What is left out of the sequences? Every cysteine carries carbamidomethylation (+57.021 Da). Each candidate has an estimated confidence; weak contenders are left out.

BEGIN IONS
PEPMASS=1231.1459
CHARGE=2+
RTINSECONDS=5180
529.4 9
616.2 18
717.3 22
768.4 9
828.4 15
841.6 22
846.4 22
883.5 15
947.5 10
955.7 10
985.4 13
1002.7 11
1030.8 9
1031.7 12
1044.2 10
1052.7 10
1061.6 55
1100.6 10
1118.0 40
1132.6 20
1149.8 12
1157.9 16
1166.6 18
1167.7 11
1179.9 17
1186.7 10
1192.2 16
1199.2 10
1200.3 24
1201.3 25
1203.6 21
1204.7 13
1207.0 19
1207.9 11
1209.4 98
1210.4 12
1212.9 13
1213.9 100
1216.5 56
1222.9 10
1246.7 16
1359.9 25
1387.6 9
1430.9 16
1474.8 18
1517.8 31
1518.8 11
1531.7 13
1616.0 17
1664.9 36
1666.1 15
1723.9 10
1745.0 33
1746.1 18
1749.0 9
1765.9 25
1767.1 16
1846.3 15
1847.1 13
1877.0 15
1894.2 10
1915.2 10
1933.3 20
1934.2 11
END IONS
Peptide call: INLPIQTFSALNFRETSPEQR
Probability correct: 0.99
PTMs: none | Molecular formula: C109H173N31O34 | Theoretical neutral mass: 2460.2761 Da | Share of listed intensity explained: 33% | Cleavages seen: 8 of 20 | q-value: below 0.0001 | Protein: Desmin (Des, P31001) | Protein positions: 415-435 | Organism: Mus musculus | Neutral mass: 2460.277 Da
Annotated peaks: 529.4 (y4), 616.2 (y5), 717.3 (y6), 828.4 (y7-H2O), 841.6 (y14++), 846.4 (y7), 985.4 (y8-NH3), 1002.7 (y8), 1118.0 (y19++), 1132.6 (y9-NH3), 1149.8 (y9), 1246.7 (y10-NH3), 1517.8 (y13-NH3), 1518.8 (y13-NH3 isotope), 1616.0 (b14), 1664.9 (y14-NH3), 1666.1 (y14-NH3 isotope), 1745.0 (b15), 1746.1 (b15 isotope), 1765.9 (y15-NH3), 1767.1 (y15-NH3 isotope)

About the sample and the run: The sample derives from Mus musculus. Conditions of this sample: strain: C57BL/6J; material: soleus muscle; treatment: hypergravity. Digestion protease: trypsin. Instrument = LTQ Orbitrap Elite. Fragment tolerance: 0.5 m/z.